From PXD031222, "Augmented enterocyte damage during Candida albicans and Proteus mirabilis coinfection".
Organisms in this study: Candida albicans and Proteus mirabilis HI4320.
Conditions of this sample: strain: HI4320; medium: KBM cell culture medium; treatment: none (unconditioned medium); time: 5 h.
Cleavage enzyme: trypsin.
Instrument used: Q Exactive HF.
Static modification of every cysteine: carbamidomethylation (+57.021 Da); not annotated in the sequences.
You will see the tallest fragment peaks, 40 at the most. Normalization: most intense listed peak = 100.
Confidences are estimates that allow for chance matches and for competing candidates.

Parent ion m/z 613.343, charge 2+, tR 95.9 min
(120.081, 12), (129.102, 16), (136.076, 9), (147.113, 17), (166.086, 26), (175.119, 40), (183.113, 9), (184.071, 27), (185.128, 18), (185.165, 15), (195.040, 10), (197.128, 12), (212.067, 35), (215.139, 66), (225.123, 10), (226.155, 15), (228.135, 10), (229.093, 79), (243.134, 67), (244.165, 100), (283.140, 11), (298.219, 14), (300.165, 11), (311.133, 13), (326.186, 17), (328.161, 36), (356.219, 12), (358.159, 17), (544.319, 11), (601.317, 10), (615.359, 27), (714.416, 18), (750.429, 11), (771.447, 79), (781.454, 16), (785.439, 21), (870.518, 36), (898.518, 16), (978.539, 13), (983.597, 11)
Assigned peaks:
  244.165 y2
  229.093 b2
  328.161 b3
  212.067 b2-NH3
  785.439 y7
  147.113 y1
  358.159 internal LED
  898.518 y8
  129.102 y1-H2O
  226.155 y2-H2O
  311.133 b3-NH3
  300.165 a3
  601.317 y5
Candidate: NNVIALLEDPK
Est. probability: 99%
Elemental formula: C54H92N14O18; Bonds covered: 6 of 10; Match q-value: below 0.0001; Protein's organism: Proteus mirabilis; Order not shown by the fragments: A5-L6, L7-D9
Likely also present: ELLVGVAINAAR (2+, m/z 613.37): y1 175.119, b2 243.134, b3 356.219, y5 544.319, y6 615.359, y8 771.447, y9 870.518, y10 983.597